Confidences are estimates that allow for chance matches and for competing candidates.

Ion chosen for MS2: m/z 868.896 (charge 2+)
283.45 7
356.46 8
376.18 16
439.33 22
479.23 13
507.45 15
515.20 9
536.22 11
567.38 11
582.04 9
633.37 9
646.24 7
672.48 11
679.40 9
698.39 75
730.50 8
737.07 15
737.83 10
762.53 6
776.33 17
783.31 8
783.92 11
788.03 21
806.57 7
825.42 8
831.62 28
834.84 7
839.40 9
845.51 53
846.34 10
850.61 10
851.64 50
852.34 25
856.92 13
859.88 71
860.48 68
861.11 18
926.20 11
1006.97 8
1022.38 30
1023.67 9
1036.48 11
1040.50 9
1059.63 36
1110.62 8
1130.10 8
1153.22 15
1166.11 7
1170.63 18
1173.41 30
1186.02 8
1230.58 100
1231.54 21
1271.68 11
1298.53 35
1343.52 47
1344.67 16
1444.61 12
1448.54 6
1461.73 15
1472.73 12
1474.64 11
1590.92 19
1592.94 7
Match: YTEIGNDVFMQYEK (0.99)
Calculated mass: 1735.7763 Da | Matched intensity: 57% | Bonds covered: 11 of 13 | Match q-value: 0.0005 | Measured neutral mass: 1735.777 Da | Order taken from the database: Y1-T2, D7-V8
Marked peaks: 376.18 [b3-H2O+]; 439.33 [y3+]; 479.23 [a4+]; 507.45 [b4+]; 536.22 [a5+]; 567.38 [y4+]; 672.48 [y11++]; 698.39 [y5+]; 737.07 [y12++]; 776.33 [b7-NH3+]; 845.51 [y6+]; 846.34 [y6+ 13C]; 859.88 [precursor-H2O++]; 1059.63 [y8+]; 1170.63 [b10+]; 1173.41 [y9+]; 1230.58 [y10+]; 1231.54 [y10+ 13C]; 1298.53 [b11+]; 1343.52 [y11+]; 1344.67 [y11+ 13C]; 1444.61 [b12-NH3+]; 1461.73 [b12+]; 1472.73 [y12+]; 1590.92 [b13+]

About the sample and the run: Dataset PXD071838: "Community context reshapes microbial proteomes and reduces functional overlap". Pellets sonicated, supernatant proteins enriched with StrataClean beads; SDS-PAGE lanes cut and in-gel digested (pairwise pellets: S-Trap plus basic pH RP fractionation). C18 nanoLC 100 min gradient, CID on LTQ Orbitrap, Orbitrap Velos Pro or Orbitrap Elite. Enzymatic digestion was performed using trypsin. Method used for fragmentation: CID. Fragment m/z values are accurate only to about 0.5.